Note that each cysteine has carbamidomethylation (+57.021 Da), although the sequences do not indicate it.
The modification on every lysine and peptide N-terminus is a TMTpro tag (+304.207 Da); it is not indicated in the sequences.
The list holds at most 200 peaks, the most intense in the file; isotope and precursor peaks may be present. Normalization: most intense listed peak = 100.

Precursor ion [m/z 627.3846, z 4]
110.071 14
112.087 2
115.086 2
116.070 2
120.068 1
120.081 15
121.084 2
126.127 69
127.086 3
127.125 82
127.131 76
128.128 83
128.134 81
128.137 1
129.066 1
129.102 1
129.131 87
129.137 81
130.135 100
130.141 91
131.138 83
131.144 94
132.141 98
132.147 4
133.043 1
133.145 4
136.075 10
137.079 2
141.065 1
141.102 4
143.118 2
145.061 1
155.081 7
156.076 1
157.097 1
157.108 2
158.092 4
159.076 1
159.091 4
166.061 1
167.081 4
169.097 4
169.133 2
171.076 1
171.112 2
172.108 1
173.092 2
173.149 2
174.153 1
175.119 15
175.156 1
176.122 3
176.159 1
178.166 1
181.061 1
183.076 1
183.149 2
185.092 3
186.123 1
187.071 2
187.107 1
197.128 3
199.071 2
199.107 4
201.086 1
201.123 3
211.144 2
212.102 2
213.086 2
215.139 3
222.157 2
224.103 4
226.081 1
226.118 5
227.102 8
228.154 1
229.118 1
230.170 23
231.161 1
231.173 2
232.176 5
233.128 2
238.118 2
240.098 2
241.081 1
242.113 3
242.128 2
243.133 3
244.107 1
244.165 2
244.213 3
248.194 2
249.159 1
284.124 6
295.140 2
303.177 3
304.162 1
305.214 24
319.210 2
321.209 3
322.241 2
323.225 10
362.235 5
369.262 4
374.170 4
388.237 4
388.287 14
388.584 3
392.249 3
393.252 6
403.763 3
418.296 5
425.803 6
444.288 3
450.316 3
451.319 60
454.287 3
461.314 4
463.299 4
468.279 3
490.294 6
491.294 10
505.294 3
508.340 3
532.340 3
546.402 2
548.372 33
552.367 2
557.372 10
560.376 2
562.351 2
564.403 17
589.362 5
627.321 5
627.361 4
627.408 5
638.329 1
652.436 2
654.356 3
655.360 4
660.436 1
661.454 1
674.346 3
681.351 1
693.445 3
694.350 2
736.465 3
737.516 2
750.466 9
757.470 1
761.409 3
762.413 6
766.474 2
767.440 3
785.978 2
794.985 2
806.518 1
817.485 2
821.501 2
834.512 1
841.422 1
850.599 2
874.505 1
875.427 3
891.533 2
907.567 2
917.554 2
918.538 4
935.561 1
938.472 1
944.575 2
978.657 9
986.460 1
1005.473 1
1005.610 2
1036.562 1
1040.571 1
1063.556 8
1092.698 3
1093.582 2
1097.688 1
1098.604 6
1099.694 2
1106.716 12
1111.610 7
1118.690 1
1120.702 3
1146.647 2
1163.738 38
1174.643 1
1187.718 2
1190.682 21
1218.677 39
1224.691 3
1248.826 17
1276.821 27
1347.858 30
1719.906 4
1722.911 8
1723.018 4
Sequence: KLQQGIAPSGPAGELK
Confidence: very strong
Modified residues: only the fixed ones
Calculated mass: 2505.5100 Da
Bonds covered: 14 of 15
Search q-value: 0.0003
Measured neutral mass: 2505.509 Da
Stretches of unproven order: P8-S9
Assigned peaks:
mz,ion
126.13,reporter ion
127.13,reporter ion
127.13,reporter ion
128.13,reporter ion
128.13,reporter ion
128.14,reporter ion
129.13,reporter ion
129.14,reporter ion
130.14,reporter ion
130.14,reporter ion
131.14,reporter ion
131.14,reporter ion
132.14,reporter ion
132.15,reporter ion
133.15,reporter ion
224.10,PSG-H2O internal
226.12,GPA internal
242.11,PSG internal
305.21,whole tag
369.26,b1++
425.80,b2++
451.32,y1
564.40,y2
693.45,y3
737.52,b1
750.47,y4
757.47,b9-H2O++
766.47,b9++
785.98,b10-H2O++
794.99,b10++
821.50,y5
834.51,b11-H2O++
850.60,b2
978.66,b3
1106.72,b4
1163.74,b5
1248.83,a6
1276.82,b6
1347.86,b7

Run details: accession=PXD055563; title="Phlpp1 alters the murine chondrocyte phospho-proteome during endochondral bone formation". Species sampled: Mus musculus. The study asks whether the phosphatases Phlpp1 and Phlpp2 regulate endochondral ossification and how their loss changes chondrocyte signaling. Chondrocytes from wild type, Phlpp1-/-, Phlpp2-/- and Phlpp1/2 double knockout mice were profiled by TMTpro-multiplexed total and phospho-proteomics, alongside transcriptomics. Conditions of this sample: material: chondrocytes; extract: total protein (unenriched); fraction: 04. Digestion was done with trypsin. Recorded on Orbitrap Fusion Lumos.